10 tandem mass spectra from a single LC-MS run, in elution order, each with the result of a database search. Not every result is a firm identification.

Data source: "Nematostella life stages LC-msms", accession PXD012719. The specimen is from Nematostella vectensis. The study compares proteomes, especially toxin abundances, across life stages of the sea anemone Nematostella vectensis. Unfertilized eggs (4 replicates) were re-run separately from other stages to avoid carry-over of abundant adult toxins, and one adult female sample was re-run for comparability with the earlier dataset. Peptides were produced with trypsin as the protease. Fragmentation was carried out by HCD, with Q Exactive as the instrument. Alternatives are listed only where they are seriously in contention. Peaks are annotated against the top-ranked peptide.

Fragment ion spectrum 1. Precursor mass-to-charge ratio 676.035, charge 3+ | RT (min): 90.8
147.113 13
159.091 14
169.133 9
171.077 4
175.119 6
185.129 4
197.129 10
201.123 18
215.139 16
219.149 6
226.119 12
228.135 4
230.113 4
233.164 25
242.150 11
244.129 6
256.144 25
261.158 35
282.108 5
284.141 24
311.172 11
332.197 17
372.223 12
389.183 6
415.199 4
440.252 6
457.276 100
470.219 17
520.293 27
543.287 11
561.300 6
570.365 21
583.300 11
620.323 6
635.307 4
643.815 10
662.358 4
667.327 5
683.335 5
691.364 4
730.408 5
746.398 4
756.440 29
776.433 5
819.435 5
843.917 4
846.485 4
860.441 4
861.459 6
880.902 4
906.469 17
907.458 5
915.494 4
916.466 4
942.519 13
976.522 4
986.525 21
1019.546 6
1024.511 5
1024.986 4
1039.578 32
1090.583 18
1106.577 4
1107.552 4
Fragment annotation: 147.113 (y1); 159.091 (imm(W)); 169.133 (internal PV-CO); 197.129 (internal PV); 201.123 (internal VT); 226.119 (internal GAP); 228.135 (internal VQ); 230.113 (internal TQ); 244.129 (y2-NH3); 256.144 (internal PW-CO); 261.158 (y2); 284.141 (internal PW); 311.172 (internal PVN); 440.252 (y4-NH3); 457.276 (y4); 470.219 (internal PWW); 520.293 (y8²⁺); 570.365 (y5); 583.300 (internal PWWI); 730.408 (b7); 756.440 (y6); 915.494 (b9); 942.519 (y7); 986.525 (b10); 1039.578 (y8)
Match: SKVTQSVQGAPWWIPVNK isolated at M+1
Chance of being right: 0.99
Other candidates: none
Observed mass: 2025.083 Da (M+1 peak) | Residues whose order the peaks leave open: S1-V7, Q8-G9, P15-V16

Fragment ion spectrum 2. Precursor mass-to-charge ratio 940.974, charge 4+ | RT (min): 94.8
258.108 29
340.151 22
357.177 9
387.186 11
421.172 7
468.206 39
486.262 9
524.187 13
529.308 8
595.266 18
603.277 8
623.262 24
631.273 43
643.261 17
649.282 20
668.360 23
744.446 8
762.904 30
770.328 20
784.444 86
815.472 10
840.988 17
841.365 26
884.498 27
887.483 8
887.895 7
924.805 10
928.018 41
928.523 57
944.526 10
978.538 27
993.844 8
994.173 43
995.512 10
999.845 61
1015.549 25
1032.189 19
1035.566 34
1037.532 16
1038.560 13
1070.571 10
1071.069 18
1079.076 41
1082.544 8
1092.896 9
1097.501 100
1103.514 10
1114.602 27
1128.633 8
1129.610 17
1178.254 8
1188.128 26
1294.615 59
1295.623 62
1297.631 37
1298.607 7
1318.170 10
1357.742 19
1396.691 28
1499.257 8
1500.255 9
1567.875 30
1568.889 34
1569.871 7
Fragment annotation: 258.108 (internal EQ); 340.151 (b3-H2O); 357.177 (internal VEQ); 421.172 (internal EQY); 468.206 (b4-H2O); 529.308 (y4); 623.262 (internal PEHC[+57.0215]V); 631.273 (b5-H2O); 649.282 (b5); 744.446 (y6); 770.328 (internal PEHC[+57.0215]VF); 784.444 (y14²⁺); 815.472 (y7); 840.988 (y15²⁺); 884.498 (y16²⁺); 928.018 (y17²⁺); 928.523 (y17²⁺ isotope); 944.526 (y8); 978.538 (y18²⁺); 999.845 (y27³⁺); 1015.549 (y9); 1035.566 (y19²⁺); 1037.532 (y28³⁺); 1070.571 (y20-NH3²⁺); 1071.069 (y20-NH3²⁺ isotope); 1079.076 (y20²⁺); 1114.602 (y21²⁺); 1128.633 (y10); 1188.128 (y22²⁺); 1357.742 (y12); 1499.257 (y27²⁺); 1567.875 (y14); 1568.889 (y14 isotope)
Match: EVEQYIPEHC[+57.0215]VFASNTSSLPITQIAEASKRPEK isolated at M+2
Chance of being right: 0.99
Other candidates: none
Observed mass: 3759.867 Da (M+2 peak) | Residues whose order the peaks leave open: E1-Y5, P7-V11, P20-I21, T22-Q23, S28-K29, R30-K33

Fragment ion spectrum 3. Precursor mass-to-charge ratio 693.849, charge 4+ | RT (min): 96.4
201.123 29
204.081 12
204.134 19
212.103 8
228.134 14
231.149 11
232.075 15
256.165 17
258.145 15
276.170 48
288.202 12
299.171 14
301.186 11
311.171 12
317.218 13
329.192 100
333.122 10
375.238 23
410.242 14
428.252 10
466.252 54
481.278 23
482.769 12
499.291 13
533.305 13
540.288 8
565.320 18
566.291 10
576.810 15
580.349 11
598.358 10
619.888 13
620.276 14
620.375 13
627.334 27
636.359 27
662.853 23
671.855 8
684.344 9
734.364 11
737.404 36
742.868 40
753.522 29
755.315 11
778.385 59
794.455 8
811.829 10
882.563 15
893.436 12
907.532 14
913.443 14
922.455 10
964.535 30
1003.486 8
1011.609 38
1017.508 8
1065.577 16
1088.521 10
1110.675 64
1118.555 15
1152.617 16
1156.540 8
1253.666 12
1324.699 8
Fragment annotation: 201.123 (b2); 204.081 (internal AC[+57.0215]-CO); 228.134 (internal VGA); 232.075 (internal AC[+57.0215]); 258.145 (b3); 299.171 (internal GAVA); 311.171 (b4-H2O); 329.192 (y3); 333.122 (internal C[+57.0215]AT); 410.242 (b5-H2O); 428.252 (b5); 466.252 (y4); 481.278 (b6-H2O); 482.769 (y10²⁺); 499.291 (b6); 565.320 (y5); 576.810 (y12²⁺); 580.349 (b7-H2O); 598.358 (b7); 627.334 (y13²⁺); 636.359 (y6); 662.853 (y14²⁺); 734.364 (y15-NH3²⁺); 737.404 (y7); 742.868 (y15²⁺); 778.385 (y16²⁺); 913.443 (y19²⁺); 964.535 (y10); 1065.577 (y11); 1118.555 (b12); 1152.617 (y12); 1253.666 (y13); 1324.699 (y14)
Match: TVGAVAVDSFGNVAC[+57.0215]ATSTGGLTAVHPGR
Chance of being right: 0.99
Other candidates: none
Observed mass: 2771.367 Da | Termini: one end was not made by the enzyme | Residues whose order the peaks leave open: T1-V2, A4-V5, D8-F10, G11-N12, G20-L22, P27-R29

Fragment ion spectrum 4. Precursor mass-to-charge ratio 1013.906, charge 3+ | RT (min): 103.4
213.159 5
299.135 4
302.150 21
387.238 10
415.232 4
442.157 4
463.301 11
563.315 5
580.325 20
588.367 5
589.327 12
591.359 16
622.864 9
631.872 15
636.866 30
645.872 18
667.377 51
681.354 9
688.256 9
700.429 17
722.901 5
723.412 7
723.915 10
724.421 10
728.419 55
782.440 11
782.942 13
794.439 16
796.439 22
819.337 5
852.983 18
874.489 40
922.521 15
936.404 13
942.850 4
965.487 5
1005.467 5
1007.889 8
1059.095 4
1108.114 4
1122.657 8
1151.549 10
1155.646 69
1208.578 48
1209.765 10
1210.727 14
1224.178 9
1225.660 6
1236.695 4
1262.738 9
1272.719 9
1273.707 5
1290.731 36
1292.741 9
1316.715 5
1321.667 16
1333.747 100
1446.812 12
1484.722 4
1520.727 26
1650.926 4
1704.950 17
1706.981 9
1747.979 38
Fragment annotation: 213.159 (b2); 299.135 (internal PNS); 302.150 (internal PGF); 415.232 (internal IPGF); 463.301 (b4); 563.315 (internal PPGPTI); 580.325 (b11-H2O²⁺); 589.327 (b11²⁺); 591.359 (b5); 636.866 (b12-H2O²⁺); 645.872 (b12²⁺); 667.377 (y11²⁺); 681.354 (y5); 722.901 (b14²⁺); 723.915 (y12²⁺); 724.421 (y12²⁺ isotope); 728.419 (b6); 794.439 (y6); 796.439 (b15²⁺); 852.983 (b16²⁺); 874.489 (y15²⁺); 922.521 (b8); 1122.657 (y9); 1155.646 (y21²⁺); 1224.178 (y22²⁺); 1236.695 (y10); 1262.738 (a12); 1272.719 (b12-H2O); 1273.707 (b12-NH3); 1290.731 (b12); 1316.715 (y11-NH3); 1333.747 (y11); 1446.812 (y12); 1650.926 (y14); 1704.950 (b16); 1747.979 (y15)
Match: VILHQHPPGPTIPGFLPNSLKLETYLR isolated at M+2
Chance of being right: 0.99
Other candidates: none
Observed mass: 3038.696 Da (M+2 peak) | Residues whose order the peaks leave open: V1-I2, L3-H4, G9-T11, S19-K21, E23-R27

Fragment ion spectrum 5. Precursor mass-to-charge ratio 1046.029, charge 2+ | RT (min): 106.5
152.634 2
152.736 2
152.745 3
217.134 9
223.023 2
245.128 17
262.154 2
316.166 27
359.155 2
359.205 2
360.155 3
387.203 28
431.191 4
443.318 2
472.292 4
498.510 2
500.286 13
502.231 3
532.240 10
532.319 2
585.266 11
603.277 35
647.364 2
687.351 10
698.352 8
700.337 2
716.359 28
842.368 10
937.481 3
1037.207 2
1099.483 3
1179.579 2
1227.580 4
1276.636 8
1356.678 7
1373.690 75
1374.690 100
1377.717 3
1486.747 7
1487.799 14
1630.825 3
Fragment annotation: 217.134 (internal PF-CO); 245.128 (internal PF); 316.166 (internal PFA); 360.155 (internal DPF); 387.203 (internal PFAA); 431.191 (internal DPFA); 500.286 (internal PFAAL); 532.240 (b5); 532.319 (y4); 585.266 (b6-H2O); 603.277 (b6); 687.351 (y12²⁺); 698.352 (b7-H2O); 716.359 (b7); 1179.579 (y10); 1276.636 (y11); 1356.678 (y12-NH3); 1373.690 (y12); 1374.690 (y12 isotope); 1486.747 (y13)
Match: TDPFAALPPSSMNLDAWKK isolated at M+2
Chance of being right: 0.90
Other candidates: none
Observed mass: 2090.043 Da (M+2 peak) | Residues whose order the peaks leave open: T1-A5, S10-D15, A16-K19

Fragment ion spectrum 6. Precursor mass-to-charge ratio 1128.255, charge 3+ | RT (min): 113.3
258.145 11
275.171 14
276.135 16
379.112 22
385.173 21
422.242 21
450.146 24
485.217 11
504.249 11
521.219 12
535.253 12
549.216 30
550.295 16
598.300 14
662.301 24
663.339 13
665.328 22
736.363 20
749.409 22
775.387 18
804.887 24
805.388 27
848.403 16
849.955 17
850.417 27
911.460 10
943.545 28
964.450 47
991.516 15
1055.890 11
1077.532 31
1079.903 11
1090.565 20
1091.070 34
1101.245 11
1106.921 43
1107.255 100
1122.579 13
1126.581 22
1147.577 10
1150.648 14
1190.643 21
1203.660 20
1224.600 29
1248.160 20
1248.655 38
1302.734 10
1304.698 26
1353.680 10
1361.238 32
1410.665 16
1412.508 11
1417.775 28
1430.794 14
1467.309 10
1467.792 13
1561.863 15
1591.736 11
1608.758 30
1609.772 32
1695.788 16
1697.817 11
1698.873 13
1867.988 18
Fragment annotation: 379.112 (b3); 450.146 (b4); 485.217 (b5-CH4SO); 521.219 (a5); 535.253 (y4); 549.216 (b5); 598.300 (b6-CH4SO); 662.301 (b6); 775.387 (b7); 849.955 (y14²⁺); 911.460 (b16²⁺); 991.516 (y8); 1090.565 (b19²⁺); 1091.070 (y18²⁺); 1106.921 (p-CH4SO³⁺); 1107.255 (p-CH4SO³⁺ isotope); 1122.579 (p-NH3³⁺); 1126.581 (y19²⁺); 1190.643 (y20²⁺); 1203.660 (y10); 1248.160 (y21²⁺); 1248.655 (y21²⁺ isotope); 1302.734 (y11); 1304.698 (y22²⁺); 1353.680 (b24²⁺); 1361.238 (y23²⁺); 1417.775 (y24²⁺); 1430.794 (y12); 1467.309 (y25²⁺); 1561.863 (y13); 1698.873 (y14)
Match: M[+15.9949]AC[+57.0215]AVLLLDKAPTFHHMQVLVNTVK[+14.0157]QEMK
Chance of being right: 0.70
Other candidates: none of these (0.30)
Observed mass: 3381.743 Da

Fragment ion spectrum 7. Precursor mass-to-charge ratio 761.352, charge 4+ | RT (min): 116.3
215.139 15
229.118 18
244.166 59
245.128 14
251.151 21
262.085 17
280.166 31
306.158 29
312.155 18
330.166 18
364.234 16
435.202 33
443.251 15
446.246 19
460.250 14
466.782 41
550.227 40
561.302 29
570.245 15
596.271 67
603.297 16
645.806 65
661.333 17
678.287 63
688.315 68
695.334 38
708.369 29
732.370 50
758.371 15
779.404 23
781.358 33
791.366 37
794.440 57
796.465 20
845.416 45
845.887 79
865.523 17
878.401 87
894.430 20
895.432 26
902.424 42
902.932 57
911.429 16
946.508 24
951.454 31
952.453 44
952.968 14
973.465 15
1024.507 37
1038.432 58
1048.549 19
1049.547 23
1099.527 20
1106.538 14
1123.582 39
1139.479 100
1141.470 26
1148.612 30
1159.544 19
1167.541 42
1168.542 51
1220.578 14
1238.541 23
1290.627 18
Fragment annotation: 245.128 (internal PF); 251.151 (internal HI); 262.085 (internal TC[+57.0215]); 306.158 (y2); 435.202 (y3); 443.251 (internal ELVT); 550.227 (y4); 570.245 (y9²⁺); 596.271 (b10²⁺); 603.297 (internal PFMQV); 645.806 (b11²⁺); 678.287 (y5); 688.315 (b6); 695.334 (b12²⁺); 781.358 (b14²⁺); 791.366 (y6); 845.887 (b15²⁺); 878.401 (y7); 902.424 (b16²⁺); 902.932 (b16²⁺ isotope); 1038.432 (y8); 1139.479 (y9); 1168.542 (y20-H2O²⁺); 1238.541 (y10)
Match: GHENHIPFMQVVGDELVTC[+57.0215]SLQDEMR isolated at M+1
Chance of being right: 0.99
Other candidates: none
Observed mass: 3041.379 Da (M+1 peak) | Residues whose order the peaks leave open: G1-I6, P7-Q10, G13-D14, M25-R26

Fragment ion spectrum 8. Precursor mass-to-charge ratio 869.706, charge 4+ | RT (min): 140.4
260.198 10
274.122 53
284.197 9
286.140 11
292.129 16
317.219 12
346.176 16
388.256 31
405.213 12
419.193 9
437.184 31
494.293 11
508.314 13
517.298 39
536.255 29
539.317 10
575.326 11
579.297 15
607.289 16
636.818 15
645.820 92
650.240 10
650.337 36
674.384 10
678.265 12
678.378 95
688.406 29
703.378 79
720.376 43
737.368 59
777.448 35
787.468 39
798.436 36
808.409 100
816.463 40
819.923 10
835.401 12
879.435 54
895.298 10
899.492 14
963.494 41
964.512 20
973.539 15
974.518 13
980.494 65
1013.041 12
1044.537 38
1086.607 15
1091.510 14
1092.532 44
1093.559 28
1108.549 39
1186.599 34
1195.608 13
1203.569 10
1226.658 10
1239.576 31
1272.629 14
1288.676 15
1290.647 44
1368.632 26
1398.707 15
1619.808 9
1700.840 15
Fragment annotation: 260.198 (y2); 284.197 (b3); 286.140 (internal VGE); 292.129 (internal YQ); 317.219 (y3); 388.256 (y4); 405.213 (internal LYQ); 517.298 (y5); 575.326 (b5); 636.818 (y11-H2O²⁺); 645.820 (y11²⁺); 688.406 (b6); 703.378 (y6); 787.468 (b7); 798.436 (y7-H2O); 816.463 (y7); 963.494 (y8); 973.539 (b9); 1044.537 (y19²⁺); 1086.607 (b10); 1092.532 (y9); 1186.599 (y22-NH3²⁺); 1272.629 (y11-H2O); 1288.676 (b12); 1290.647 (y11); 1700.840 (y15)
Match: LGLYQLVGEISDVGTTKPIAEPTEM[+15.9949]LWEAGIK isolated at M+1
Chance of being right: 0.99
Other candidates: none
Observed mass: 3474.795 Da (M+1 peak) | Residues whose order the peaks leave open: L1-L3, Y4-Q5, G8-E9, S11-D12, G14-K17, P18-E21, P22-T23, I31-K32

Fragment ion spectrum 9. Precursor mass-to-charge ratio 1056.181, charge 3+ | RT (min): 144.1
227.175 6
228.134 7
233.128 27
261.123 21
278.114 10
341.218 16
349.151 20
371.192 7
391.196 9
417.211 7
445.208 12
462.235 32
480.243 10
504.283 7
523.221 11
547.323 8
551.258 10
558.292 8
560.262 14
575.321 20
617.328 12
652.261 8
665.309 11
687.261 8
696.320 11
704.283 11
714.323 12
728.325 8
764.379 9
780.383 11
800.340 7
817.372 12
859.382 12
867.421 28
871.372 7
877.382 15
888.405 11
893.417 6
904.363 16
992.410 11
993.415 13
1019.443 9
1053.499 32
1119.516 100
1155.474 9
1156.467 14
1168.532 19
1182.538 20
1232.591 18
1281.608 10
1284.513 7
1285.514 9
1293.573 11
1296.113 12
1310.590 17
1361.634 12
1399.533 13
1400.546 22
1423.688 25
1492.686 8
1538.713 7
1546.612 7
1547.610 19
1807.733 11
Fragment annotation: 227.175 (b2); 341.218 (b3); 349.151 (internal NYA); 371.192 (internal IQE); 391.196 (internal LNY); 462.235 (internal LNYA); 480.243 (internal PGPLD); 504.283 (b4); 547.323 (a5); 558.292 (b5-NH3); 575.321 (b5); 617.328 (y5); 780.383 (y6); 867.421 (y7); 1053.499 (y8); 1182.538 (y9); 1293.573 (y10-NH3); 1296.113 (y22²⁺); 1310.590 (y10); 1423.688 (y11)
Match: ILNYAPGPLDTDMNNIIQEWSYNQEVK isolated at M+1
Chance of being right: 0.90
Other candidates: none
Observed mass: 3165.521 Da (M+1 peak) | Residues whose order the peaks leave open: P6-I16, N23-K27

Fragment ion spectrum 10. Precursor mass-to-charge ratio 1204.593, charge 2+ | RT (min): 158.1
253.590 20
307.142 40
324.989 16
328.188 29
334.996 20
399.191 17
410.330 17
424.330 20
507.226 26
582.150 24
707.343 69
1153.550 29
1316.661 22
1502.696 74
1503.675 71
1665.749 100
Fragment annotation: 307.142 (y2); 328.188 (b3); 507.226 (y4); 707.343 (y6); 1153.550 (y10); 1502.696 (y13); 1665.749 (y14)
Match: LVDVTTLYGEYADLFSLAEC[+57.0215]K isolated at M+1
Chance of being right: 0.90
Other candidates: none
Observed mass: 2407.171 Da (M+1 peak) | Residues whose order the peaks leave open: L1-D3, V4-L7, G9-Y11, A12-F15, S16-L17, A18-E19, C20-K21